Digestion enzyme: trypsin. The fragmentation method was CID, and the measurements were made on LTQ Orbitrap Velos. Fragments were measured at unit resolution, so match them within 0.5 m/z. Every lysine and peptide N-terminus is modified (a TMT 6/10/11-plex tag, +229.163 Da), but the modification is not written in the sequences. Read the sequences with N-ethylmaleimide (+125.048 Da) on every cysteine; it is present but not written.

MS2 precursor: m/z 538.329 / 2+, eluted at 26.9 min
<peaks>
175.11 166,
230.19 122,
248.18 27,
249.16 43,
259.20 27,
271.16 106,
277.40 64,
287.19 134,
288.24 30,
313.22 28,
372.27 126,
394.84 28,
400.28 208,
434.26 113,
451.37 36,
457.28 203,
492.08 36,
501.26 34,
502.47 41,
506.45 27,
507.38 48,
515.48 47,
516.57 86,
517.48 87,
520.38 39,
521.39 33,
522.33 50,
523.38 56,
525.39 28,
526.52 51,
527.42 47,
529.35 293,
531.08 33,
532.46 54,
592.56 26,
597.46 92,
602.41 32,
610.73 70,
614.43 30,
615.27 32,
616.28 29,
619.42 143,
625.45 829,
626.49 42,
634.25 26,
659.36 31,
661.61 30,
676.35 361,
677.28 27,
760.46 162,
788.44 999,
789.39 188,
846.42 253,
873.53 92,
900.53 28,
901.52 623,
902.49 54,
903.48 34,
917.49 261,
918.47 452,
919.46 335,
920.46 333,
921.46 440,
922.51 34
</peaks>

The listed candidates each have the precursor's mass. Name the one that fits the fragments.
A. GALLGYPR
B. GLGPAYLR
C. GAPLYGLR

B = GLGPAYLR.

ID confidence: confident
Peaks accounted for:
- 175.11: y1
- 288.24: y2
- 451.37: y3
- 522.33: y4
- 619.42: y5
- 676.35: y6
- 287.19: b1
- 400.28: b2
- 457.28: b3
- 625.45: b5
- 788.44: b6
- 901.52: b7
- 271.16: y2-17
- 434.26: y3-17
- 602.41: y5-17
- 659.36: y6-17
- 259.20: a1
- 372.27: a2
- 760.46: a6
- 873.53: a7
- 529.35: parent-18(2+)
- 626.49: b5 isotope
- 677.28: y6 isotope
- 902.49: b7 isotope